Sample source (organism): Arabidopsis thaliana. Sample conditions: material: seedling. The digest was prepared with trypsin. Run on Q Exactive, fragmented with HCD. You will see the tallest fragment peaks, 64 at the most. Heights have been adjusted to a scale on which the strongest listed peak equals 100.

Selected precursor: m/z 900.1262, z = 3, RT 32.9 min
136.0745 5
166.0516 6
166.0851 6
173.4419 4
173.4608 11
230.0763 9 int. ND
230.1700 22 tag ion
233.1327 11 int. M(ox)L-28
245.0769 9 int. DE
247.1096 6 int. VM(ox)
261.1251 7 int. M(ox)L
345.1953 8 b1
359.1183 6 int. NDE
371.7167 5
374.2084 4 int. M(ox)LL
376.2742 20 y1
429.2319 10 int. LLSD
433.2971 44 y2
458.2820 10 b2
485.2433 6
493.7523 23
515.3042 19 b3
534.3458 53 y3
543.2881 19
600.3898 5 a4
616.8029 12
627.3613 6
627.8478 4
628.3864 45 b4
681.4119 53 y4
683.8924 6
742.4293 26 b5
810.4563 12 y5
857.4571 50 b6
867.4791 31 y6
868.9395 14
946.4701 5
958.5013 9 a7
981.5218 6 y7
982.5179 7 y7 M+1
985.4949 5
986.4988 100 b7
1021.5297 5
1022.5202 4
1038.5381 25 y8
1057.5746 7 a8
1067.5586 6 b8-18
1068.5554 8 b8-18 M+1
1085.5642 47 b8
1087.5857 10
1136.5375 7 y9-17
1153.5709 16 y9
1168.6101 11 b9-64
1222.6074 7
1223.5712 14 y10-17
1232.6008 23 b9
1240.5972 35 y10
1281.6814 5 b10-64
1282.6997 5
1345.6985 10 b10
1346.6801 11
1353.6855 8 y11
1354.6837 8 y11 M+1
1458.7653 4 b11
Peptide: (tmt)-DLGINDEVM(ox)LLSDGNGEFTGK(tmt) (confident)
Chemical formula: C110[13C]8H190N26[15N]2O41S | Calculated monoisotopic mass: 2697.3573 Da | Mass error: -0.2 ppm | Bonds covered: 20 of 20 | Protein match: Peroxiredoxin-2E, chloroplastic (PRXIIE, Q949U7) | Location: 161-181 | Organism: Arabidopsis thaliana | Measured neutral mass: 2697.357 Da | Residues the ladder does not order: none